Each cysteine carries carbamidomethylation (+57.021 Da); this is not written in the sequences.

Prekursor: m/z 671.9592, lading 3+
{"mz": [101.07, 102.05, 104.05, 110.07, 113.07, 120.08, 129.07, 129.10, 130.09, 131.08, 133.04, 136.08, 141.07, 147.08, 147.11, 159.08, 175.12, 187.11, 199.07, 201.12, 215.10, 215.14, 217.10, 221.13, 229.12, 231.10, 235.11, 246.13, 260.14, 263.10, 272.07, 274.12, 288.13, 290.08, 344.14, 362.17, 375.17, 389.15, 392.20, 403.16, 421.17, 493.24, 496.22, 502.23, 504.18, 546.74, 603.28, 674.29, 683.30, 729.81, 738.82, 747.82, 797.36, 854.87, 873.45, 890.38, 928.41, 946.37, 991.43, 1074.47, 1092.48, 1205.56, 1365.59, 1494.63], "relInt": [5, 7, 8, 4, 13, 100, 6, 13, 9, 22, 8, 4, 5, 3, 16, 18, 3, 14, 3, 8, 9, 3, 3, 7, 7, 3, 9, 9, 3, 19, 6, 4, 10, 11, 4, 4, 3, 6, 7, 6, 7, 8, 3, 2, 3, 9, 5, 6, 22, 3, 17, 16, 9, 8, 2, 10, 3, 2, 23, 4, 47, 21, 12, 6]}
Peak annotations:
- y1, 147.11
- y4, 392.20
- y5, 493.24
- y8, 890.38
- y9, 991.43
- y9++, 496.22
- y10, 1092.48
- y10++, 546.74
- y11, 1205.56
- y11++, 603.28
- y12, 1365.59
- y12++, 683.30
- y13, 1494.63
- y13++, 747.82
- y14++, 797.36
- y15++, 854.87
- y16++, 928.41
- b2, 159.08
- b4, 421.17
- y1-H2O, 129.10
- y1-NH3, 130.09
- y4-NH3, 375.17
- y10-H2O, 1074.47
- y12-H2O++, 674.29
- y13-H2O++, 738.82
- b2-H2O, 141.07
- b3-H2O, 288.13
- b4-H2O, 403.16
- b5-H2O, 502.23
- a2, 131.08
- int. DV-CO, 187.11
- int. TD(-18.01), 199.07
- int. VE-CO, 201.12
- int. DV, 215.10
- int. LT, 215.14
- int. VE, 229.12
- int. FD-CO, 235.11
- int. CL-CO, 246.13
- int. FD, 263.10
- int. EC-H2O, 272.07
- int. CL, 274.12
- int. EC, 290.08
- int. DVE, 344.14
- int. FDV, 362.17
- int. VEC, 389.15
- int. DVEC, 504.18
- E immonium, 102.05
- M immonium, 104.05
- H immonium, 110.07
- F immonium, 120.08
- C(cam) immonium, 133.04
- Y immonium, 136.08
Peptide: GTFDVECLTTD(-18.01)HYTGGMK
Reliability: medium, 80%
Also possible: -

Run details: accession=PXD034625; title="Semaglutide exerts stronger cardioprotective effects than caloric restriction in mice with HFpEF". The origin of the sample is Mus musculus. Recorded for this sample: material: blood plasma. The proteins underwent trypsin digestion. Ions fragmented via HCD.